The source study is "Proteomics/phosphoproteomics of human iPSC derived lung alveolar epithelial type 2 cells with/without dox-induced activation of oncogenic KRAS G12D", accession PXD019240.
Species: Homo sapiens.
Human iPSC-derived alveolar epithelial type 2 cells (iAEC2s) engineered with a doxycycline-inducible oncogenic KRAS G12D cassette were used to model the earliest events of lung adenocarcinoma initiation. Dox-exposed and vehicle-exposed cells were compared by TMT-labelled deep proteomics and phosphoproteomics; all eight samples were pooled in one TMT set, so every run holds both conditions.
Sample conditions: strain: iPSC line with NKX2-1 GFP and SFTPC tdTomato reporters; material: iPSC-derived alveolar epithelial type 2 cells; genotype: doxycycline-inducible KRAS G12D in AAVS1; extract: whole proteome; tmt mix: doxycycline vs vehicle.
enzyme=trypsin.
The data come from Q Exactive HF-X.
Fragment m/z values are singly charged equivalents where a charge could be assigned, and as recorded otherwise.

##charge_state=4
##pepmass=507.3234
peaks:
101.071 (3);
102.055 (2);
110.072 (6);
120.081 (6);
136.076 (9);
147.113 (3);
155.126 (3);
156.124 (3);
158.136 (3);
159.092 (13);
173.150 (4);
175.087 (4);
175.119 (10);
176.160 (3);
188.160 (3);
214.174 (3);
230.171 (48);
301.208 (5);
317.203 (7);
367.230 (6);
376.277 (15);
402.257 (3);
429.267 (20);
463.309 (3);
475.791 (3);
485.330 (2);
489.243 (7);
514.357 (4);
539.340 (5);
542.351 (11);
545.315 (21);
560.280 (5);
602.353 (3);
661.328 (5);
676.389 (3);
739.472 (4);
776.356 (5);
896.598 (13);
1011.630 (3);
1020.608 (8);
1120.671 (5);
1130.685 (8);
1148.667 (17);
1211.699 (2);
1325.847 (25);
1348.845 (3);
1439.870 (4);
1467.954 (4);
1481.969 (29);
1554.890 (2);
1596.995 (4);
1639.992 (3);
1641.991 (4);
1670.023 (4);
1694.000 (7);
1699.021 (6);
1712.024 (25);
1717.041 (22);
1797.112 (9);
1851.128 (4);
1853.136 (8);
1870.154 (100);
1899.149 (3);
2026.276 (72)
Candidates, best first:
* (tmt)-SIDLK(tmt)DK(tmt)YK(tmt), firm
Modified residues: a TMT 6/10/11-plex tag on the N-terminus, a TMT 6/10/11-plex tag on K5, a TMT 6/10/11-plex tag on K7 and a TMT 6/10/11-plex tag on K9; Precursor mass error: -0.0 ppm; Intensity explained: 36%; Cleavages seen: 7 of 8; Species: Homo sapiens; Neutral mass: 2025.264 Da; Order not shown by the fragments: L4-K5
What each peak is:
m/z 136.076: Y immonium
m/z 230.171: intact tag
m/z 317.203: b1
m/z 376.277: y1
m/z 539.340: y2
m/z 545.315: b3
m/z 896.598: y3
m/z 1011.630: y4
m/z 1130.685: b6
m/z 1481.969: y6
m/z 1596.995: y7
m/z 2026.276: precursor